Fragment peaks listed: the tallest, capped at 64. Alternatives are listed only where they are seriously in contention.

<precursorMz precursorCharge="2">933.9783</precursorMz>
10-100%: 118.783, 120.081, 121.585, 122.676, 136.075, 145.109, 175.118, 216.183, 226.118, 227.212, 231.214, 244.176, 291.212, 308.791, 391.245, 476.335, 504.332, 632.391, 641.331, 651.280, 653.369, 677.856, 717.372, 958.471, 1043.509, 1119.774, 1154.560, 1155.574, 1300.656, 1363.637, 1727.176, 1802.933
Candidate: [+144.1021]-VFLQQQC[+45.9877]IPVAM[+15.9949]QR
Confidence: 90%
Molecular formula: C78[13C]3H135N22[15N]O21S3; Precursor error: -0.8 ppm; Bonds covered: 6 of 13; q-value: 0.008; Neutral mass: 1865.942 Da
Peak annotations:
120.081	imm. F
145.109	cleaved tag
175.118	y1
216.183	a1
244.176	b1
391.245	b2
476.335	a3
504.332	b3
632.391	b4
653.369	y6-CH4SO
717.372	y6
1043.509	y9-CH4SO
1363.637	y11

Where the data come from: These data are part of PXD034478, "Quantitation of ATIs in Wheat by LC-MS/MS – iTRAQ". Species listed for the study: Triticum aestivum and Triticum turgidum subsp. durum. Recorded for this sample: material: wholemeal flour (grain); extract: total extractable protein (50% 1-propanol, Tris-HCl, DTT), tryptic peptides; itraq mix: control cultivar (114, 116) and ATI-silenced line (115, 117). Digestion of the proteins employed trypsin. Mass spectrometer used: Q Exactive HF.